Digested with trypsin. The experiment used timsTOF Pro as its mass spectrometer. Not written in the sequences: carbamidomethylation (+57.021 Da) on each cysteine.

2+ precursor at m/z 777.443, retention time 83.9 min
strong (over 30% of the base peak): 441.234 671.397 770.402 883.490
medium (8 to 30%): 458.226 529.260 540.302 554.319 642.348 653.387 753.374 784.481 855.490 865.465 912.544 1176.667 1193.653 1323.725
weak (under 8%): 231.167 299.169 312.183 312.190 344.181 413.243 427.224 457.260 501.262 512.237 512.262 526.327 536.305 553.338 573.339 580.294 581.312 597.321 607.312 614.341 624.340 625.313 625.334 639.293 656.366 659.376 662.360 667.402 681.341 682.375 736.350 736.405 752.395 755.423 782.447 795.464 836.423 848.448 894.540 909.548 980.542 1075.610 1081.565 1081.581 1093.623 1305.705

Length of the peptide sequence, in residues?
Peptide length = 14 residues.

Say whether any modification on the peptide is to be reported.
No, there is none to report.

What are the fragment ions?
231.167 y2 +LV | 671.397 y6 | 784.481 y7 +I | 912.544 y8 +Q | 344.181 b3 +TEL | 458.226 b4 +N | 529.260 b5 +A | 642.348 b6 +I | 770.402 b7 +Q | 883.490 b8 +I | 980.542 b9 +P | 1081.581 b10 +T | 1323.725 b12 +LE | 653.387 y6-H2O | 894.540 y8-H2O | 512.237 b5-NH3 | 624.340 b6-H2O | 625.313 b6-NH3 | 752.395 b7-H2O | 753.374 b7-NH3 | 865.465 b8-H2O | 1176.667 b11-H2O | 1305.705 b12-H2O | 855.490 a8 | 299.169 int. LNA | 312.190 int. IPT | 441.234 int. PTLE | 554.319 int. PTLEL

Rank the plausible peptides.
  TELNAIQIPTLELV (confidence 0.99)

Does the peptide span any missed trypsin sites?
No missed sites.

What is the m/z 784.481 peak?
m/z 784.481 is assigned as y7, that is, the last 7 residues (IPTLELV), charge 1+.

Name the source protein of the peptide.
Uncharacterized protein (SAMN05444388_11124, A0A1M5T826), residues 589 to 602.

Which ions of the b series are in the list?
b3, b4, b5, b6, b7, b8, b9, b10 and b12.